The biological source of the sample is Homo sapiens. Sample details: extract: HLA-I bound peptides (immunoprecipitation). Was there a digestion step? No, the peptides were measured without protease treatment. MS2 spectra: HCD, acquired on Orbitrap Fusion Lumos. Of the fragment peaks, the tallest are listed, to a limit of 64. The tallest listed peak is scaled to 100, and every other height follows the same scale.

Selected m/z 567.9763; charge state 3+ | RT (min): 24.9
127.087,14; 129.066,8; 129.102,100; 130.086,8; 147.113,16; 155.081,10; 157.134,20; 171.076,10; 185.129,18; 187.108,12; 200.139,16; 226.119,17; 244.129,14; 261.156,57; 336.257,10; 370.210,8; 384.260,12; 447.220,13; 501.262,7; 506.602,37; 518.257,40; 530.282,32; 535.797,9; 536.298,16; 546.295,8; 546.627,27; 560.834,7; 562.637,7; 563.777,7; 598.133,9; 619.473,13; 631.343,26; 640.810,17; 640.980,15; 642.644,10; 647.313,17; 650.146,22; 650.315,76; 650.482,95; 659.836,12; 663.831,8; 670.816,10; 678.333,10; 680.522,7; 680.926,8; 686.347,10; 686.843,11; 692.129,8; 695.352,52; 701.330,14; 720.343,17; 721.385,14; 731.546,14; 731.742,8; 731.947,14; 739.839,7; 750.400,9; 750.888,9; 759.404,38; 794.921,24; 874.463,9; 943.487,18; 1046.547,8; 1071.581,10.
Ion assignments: 147.113: y1 +K, 261.156: y2 +N, 447.220: y4 +AD, 518.257: y5 +A, 631.343: y6 +I, 874.463: y8 +DK, 1046.547: y10 +TA, 659.836: y13++ +NGT, 695.352: y14++ +A, 759.404: y15++ +K, 506.602: y15+++, 794.921: y16++ +A, 530.282: y16+++, 185.129: b2 +IA, 384.260: b4 +KA, 943.487: b10, 1071.581: b11 +K, 536.298: b11++, 721.385: b15++, 129.102: y1-H2O, 130.086: y1-NH3, 244.129: y2-NH3, 686.347: y14-H2O++, 686.843: y14-NH3++, 750.400: y15-H2O++, 750.888: y15-NH3++, 370.210: b8-H2O++, 157.134: a2
Hits: {"IAKANGTTADKIAADNK": "99%"}
Modified residues: none
Elemental formula: C71H124N22O26
Mass error: +0.8 ppm
Explained intensity: 53%
Backbone bonds with an ion: 12 of 16
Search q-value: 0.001
Taxon: Staphylococcus aureus
Neutral mass: 1700.907 Da
Residues whose order the peaks leave open: N5-T7, T8-A9, A14-D15